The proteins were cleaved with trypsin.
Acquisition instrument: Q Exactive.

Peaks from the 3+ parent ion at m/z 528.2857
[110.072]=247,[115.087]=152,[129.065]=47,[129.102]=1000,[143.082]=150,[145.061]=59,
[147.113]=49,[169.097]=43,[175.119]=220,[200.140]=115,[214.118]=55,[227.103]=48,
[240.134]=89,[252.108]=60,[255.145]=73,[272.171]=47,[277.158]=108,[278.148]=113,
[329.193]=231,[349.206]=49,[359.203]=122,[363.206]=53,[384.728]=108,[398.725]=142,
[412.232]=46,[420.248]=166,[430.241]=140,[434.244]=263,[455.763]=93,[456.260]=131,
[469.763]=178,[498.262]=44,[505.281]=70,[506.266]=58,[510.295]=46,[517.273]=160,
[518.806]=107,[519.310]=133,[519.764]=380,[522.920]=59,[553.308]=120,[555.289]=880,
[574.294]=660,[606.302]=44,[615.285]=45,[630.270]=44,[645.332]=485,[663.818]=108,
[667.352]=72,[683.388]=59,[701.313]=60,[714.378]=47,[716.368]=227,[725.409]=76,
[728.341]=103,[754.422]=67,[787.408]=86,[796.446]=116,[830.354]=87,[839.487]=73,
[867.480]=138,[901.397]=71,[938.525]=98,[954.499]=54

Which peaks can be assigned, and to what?
y1 +R at 175.119, y2 +P at 272.171, y3 +S at 359.203, y4 +A at 430.241, y5 +S at 517.273, y6 +G at 574.294, y7 +A at 645.332, y8 +A at 716.368, y9 +A at 787.408, b2 +GS at 145.061, b8 at 725.409, b8^2 at 363.206, b9 +A at 796.446, b9^2 at 398.725, b10 +A at 867.480, b10^2 at 434.244, b11 +A at 938.525, b11^2 at 469.763, b12^2 +A at 505.281, y2-17 at 255.145, y4-18 at 412.232, a10 at 839.487, internal AAA at 214.118, internal PAA at 240.134

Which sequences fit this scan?
#1 GSGKRPAAAAAAGSASPR, 0.99
Likely interfering peptide: KEDEGAAEAKPEPGR (3+, m/z 528.59): y3 at 329.193, y5 at 555.289, b6 at 630.270, y6 at 683.388, b7 at 701.313, y7 at 754.422, b8 at 830.354, b9 at 901.397, y9 at 954.499